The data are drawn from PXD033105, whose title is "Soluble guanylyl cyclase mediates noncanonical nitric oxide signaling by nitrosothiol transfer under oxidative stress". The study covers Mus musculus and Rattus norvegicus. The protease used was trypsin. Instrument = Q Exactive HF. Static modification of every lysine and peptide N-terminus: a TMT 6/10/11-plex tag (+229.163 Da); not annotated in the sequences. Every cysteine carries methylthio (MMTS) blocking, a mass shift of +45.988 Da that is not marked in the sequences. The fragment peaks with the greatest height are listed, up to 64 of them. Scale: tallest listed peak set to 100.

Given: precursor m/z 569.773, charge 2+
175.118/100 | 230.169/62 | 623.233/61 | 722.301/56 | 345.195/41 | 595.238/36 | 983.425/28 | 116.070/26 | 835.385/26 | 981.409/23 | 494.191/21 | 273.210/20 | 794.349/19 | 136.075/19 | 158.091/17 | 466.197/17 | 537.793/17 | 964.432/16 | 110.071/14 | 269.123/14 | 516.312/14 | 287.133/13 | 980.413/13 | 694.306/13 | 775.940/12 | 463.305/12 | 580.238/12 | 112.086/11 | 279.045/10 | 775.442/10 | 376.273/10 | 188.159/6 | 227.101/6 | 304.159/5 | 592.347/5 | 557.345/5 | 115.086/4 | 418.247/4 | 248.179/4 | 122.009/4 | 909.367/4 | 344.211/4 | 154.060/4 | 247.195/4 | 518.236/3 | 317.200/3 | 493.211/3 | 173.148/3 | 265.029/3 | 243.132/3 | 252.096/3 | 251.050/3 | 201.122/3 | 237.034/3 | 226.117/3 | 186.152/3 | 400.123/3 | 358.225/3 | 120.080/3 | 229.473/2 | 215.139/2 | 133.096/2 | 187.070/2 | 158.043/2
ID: DCEVIER - 0.99
Mods: only the fixed ones
Elemental formula: C43[13C]4H80N11[15N]O16S2
Calculated mass: 1137.5361 Da
Precursor neutral mass: 1137.531 Da
Residues whose order the peaks leave open: none
Peak assignments: 112.086 -> immonium R-NH3; 158.091 -> y1-NH3; 175.118 -> y1; 215.139 -> int. IE-CO; 230.169 -> intact tag; 243.132 -> int. IE; 251.050 -> int. CE-CO; 279.045 -> int. CE; 287.133 -> y2-NH3; 304.159 -> y2; 317.200 -> a1; 345.195 -> b1; 466.197 -> a2; 494.191 -> b2; 516.312 -> y4; 595.238 -> a3; 623.233 -> b3; 694.306 -> a4; 722.301 -> b4; 794.349 -> y6; 835.385 -> b5; 964.432 -> b6